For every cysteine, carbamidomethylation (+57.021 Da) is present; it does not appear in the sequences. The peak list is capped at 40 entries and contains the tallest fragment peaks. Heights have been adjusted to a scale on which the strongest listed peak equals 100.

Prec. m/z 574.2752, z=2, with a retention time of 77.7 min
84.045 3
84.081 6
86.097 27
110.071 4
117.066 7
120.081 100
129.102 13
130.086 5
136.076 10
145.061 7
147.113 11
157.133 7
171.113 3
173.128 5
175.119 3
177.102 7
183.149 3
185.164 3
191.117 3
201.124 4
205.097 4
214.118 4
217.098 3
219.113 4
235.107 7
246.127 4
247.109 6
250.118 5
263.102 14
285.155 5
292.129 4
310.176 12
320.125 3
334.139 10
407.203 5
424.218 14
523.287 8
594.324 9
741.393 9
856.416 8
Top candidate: SGFDFAVNYK
Confidence: 99%
Alternatives: none
Mods: none
Formula: C54H74N12O16
Calculated mass: 1146.5346 Da
Precursor mass error: +1.1 ppm
Share of listed intensity explained: 78%
Bond coverage: 8 of 9
Residues the ladder does not order: S1-G2
Matched peaks:
84.045 3 ?
84.081 6 imm K-NH3
86.097 27 ?
110.071 4 ?
117.066 7 a2
120.081 100 imm F
129.102 13 y1-H2O
130.086 5 y1-NH3
136.076 10 imm Y
145.061 7 b2
147.113 11 y1
157.133 7 ?
171.113 3 internal AV
173.128 5 ?
175.119 3 ?
177.102 7 internal GF-CO
183.149 3 ?
185.164 3 ?
191.117 3 internal FA-CO
201.124 4 ?
205.097 4 internal GF
214.118 4 internal VN
217.098 3 ?
219.113 4 internal FA
235.107 7 internal FD-CO
246.127 4 ?
247.109 6 ?
250.118 5 ?
263.102 14 internal FD
285.155 5 internal AVN
292.129 4 b3
310.176 12 y2
320.125 3 internal GFD
334.139 10 internal DFA
407.203 5 ?
424.218 14 y3
523.287 8 y4
594.324 9 y5
741.393 9 y6
856.416 8 y7

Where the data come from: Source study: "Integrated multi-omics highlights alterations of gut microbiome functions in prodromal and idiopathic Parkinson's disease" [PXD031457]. Recorded for this sample: organism: human gut metagenome; material: feces. Digest: trypsin. MS instrument: Q Exactive HF.